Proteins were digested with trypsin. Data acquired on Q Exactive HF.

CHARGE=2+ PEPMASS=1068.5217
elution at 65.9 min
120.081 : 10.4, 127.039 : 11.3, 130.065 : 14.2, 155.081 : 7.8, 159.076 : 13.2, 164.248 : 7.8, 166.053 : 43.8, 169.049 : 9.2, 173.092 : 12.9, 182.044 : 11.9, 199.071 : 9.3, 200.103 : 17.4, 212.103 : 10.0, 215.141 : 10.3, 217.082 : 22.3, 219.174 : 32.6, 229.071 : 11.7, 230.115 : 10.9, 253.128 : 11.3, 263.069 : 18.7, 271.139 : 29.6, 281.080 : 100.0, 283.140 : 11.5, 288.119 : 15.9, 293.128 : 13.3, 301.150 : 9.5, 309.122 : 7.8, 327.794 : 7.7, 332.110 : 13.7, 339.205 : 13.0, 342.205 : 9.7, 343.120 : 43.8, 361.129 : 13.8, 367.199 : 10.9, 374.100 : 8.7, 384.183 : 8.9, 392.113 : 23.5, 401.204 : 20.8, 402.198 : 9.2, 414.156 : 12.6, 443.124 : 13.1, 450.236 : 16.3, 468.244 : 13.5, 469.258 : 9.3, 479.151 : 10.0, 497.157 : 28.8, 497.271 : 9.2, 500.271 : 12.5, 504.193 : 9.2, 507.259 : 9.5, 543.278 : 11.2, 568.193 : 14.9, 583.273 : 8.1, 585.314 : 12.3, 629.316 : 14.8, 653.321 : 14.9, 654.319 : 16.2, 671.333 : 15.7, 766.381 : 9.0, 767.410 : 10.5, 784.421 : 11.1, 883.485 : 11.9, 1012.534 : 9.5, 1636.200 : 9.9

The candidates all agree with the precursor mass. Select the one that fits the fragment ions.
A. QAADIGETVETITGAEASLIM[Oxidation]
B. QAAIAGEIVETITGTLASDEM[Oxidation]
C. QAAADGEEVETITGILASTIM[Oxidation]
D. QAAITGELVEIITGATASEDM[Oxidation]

QAAITGELVEIITGATASEDM[Oxidation], listed as D. Number of matched b and y ions: 3 for A, 5 for B, 3 for C and 10 for D.

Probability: 99%
Interpreted peaks:
m/z 155.081: int. AT-H2O
m/z 159.076: int. TG
m/z 166.053: y_1
m/z 173.092: int. AT
m/z 200.103: b_2
m/z 212.103: int. TGA-H2O
m/z 215.141: int. IT
m/z 217.082: y_2-CH4SO
m/z 230.115: int. TGA
m/z 253.128: b_3-H2O
m/z 263.069: y_2-H2O
m/z 271.139: b_3
m/z 281.080: y_2
m/z 288.119: int. TGE
m/z 301.150: int. GATA
m/z 332.110: int. SED
m/z 342.205: int. ELV
m/z 367.199: b_4-NH3
m/z 392.113: y_3-H2O
m/z 401.204: int. ITGE
m/z 468.244: b_5-NH3
m/z 479.151: y_4-H2O
m/z 497.157: y_4
m/z 504.193: y_5-CH4SO
m/z 568.193: y_5
m/z 653.321: b_7-H2O
m/z 654.319: b_7-NH3
m/z 671.333: b_7
m/z 784.421: b_8
m/z 883.485: b_9
m/z 1012.534: b_10